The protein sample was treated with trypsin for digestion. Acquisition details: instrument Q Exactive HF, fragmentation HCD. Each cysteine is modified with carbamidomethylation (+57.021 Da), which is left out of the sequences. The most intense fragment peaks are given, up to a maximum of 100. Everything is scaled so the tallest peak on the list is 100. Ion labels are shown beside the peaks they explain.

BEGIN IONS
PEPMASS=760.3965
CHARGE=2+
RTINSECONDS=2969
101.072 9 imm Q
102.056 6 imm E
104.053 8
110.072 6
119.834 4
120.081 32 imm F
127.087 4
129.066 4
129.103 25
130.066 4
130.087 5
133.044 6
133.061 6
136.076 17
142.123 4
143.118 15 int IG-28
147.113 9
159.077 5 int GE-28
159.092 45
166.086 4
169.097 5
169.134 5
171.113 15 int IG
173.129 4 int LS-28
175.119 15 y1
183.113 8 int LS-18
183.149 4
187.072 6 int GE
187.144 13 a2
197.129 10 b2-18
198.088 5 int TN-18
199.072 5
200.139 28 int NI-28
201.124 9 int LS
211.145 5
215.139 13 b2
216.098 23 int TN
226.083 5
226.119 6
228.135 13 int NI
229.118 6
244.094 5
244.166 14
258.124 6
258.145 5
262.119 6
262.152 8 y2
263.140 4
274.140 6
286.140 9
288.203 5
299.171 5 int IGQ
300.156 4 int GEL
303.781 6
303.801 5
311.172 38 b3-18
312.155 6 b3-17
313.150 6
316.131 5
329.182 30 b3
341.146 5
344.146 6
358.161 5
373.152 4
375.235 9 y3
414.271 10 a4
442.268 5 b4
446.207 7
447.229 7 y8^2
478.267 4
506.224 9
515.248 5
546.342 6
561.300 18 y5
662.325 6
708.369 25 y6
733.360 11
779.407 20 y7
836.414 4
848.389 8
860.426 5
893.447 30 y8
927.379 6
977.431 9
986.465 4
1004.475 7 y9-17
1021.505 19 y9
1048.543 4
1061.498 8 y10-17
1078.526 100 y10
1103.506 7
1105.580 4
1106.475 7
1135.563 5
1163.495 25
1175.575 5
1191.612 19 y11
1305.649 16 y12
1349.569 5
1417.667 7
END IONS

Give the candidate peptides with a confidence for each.
1. ITNIGQNAFGELSR [almost certain, 99%]

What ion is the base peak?
m/z 1078.526 is due to y10, that is, the last 10 residues (GQNAFGELSR), charge 1+.